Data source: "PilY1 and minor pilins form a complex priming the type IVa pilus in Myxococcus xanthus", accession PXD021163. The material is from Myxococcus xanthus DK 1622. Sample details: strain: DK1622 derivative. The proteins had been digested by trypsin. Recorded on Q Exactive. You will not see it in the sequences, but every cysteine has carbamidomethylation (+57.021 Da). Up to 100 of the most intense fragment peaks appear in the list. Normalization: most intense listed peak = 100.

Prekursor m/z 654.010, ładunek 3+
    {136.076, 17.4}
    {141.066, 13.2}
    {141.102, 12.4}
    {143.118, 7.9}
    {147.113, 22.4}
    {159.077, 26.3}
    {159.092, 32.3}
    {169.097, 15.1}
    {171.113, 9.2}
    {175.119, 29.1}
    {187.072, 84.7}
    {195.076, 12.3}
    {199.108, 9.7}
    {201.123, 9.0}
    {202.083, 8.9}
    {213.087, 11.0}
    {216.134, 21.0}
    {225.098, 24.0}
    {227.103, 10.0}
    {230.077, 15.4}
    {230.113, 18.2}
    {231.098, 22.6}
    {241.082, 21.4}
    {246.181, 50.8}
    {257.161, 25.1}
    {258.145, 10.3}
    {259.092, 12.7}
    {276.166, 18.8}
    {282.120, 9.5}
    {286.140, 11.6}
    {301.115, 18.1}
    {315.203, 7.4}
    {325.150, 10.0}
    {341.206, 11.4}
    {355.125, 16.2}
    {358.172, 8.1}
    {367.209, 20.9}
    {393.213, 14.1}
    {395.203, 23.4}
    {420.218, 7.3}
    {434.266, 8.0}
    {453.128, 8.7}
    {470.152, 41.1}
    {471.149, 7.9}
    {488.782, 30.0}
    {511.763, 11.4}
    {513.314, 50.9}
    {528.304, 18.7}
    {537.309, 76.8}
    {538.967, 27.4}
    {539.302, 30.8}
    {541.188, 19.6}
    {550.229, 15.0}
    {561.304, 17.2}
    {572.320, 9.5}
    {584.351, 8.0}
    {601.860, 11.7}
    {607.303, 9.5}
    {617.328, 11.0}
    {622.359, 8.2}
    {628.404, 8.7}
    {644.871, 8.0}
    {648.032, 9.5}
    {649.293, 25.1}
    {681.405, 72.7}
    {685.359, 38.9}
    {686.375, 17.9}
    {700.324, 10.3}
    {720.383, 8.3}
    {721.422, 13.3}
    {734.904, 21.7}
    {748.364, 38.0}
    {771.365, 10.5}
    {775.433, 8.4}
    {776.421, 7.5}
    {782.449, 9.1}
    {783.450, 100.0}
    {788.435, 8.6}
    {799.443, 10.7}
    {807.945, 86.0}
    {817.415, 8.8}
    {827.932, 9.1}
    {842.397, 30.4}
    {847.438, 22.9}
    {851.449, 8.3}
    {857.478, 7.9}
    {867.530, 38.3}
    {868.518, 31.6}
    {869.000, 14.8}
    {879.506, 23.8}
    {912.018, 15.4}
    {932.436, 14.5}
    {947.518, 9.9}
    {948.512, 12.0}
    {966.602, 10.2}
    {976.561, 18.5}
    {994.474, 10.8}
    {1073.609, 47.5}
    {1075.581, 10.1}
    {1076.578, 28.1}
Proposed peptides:
- EENDALSKPPPTPAPALGR [0.99]
Theoretical neutral mass: 1959.0062 Da; Share of listed intensity explained: 30%; Backbone bonds with an ion: 10 of 18; Protein: Adventurous gliding motility protein AgmX (agmX, Q1D2V2); Measured neutral mass: 1959.008 Da
Identified fragments: 537.309 = y11++ | 681.405 = y7 | 513.314 = y5 | 1073.609 = y11 | 470.152 = b4-H2O | 488.782 = y10++ | 175.119 = y1 | 257.161 = y5++ | 879.506 = y9 | 231.098 = a2 | 241.082 = b2-H2O | 541.188 = b5-H2O | 528.304 = y11-H2O++ | 976.561 = y10 | 301.115 = int NDA | 561.304 = int PPPTPA | 355.125 = b3-H2O | 393.213 = int PPPT | 259.092 = b2 | 341.206 = y7++ | 782.449 = y8 | 584.351 = y6 | 644.871 = y13++